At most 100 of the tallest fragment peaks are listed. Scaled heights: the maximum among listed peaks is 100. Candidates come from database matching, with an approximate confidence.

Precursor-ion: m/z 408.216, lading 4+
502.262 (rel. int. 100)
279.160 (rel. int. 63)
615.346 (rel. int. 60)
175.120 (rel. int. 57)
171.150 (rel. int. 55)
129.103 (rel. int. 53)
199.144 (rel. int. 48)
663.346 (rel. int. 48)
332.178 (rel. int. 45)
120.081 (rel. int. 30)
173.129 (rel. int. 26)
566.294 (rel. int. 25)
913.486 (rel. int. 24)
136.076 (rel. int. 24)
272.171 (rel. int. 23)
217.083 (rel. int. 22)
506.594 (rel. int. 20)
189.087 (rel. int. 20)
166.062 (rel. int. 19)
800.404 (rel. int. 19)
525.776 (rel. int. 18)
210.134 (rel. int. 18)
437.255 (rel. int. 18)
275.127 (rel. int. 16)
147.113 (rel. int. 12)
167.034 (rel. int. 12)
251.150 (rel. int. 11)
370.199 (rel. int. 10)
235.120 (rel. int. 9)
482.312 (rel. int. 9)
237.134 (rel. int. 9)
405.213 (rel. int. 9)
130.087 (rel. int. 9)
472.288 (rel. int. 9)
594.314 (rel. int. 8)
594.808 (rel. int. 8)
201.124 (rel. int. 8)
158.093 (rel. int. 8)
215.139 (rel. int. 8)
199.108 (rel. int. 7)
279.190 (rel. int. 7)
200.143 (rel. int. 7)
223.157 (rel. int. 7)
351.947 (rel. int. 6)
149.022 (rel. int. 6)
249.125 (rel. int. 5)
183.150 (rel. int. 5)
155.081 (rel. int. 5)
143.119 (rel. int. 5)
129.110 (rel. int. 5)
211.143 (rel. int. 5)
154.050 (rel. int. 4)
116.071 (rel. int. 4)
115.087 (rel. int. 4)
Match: LSEIHHLHPEYVR [near certain, 99%]
Mods: none
Explained intensity: 31%
Bond coverage: 9 of 12
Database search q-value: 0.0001
Protein's organism: Homo sapiens
Neutral mass: 1628.835 Da
Stretches of unproven order: L1-S2, E3-I4, Y11-V12
Fragment ions: 136.076 Imm-Y | 158.093 y1-NH3 | 173.129 a2 | 175.120 y1 | 201.124 b2 | 332.178 y5++ | 437.255 y3 | 525.776 y8++ | 566.294 y4 | 594.314 y9++ | 663.346 y5 | 800.404 y6 | 913.486 y7

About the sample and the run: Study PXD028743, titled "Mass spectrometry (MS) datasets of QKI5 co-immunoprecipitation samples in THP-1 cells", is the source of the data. organism=Homo sapiens. Sample details: strain: THP-1; material: nuclear lysate; treatment: anti-QKI5 immunoprecipitation. Proteins were proteolysed with trypsin. The instrument in this experiment was Q Exactive; ions were fragmented by HCD.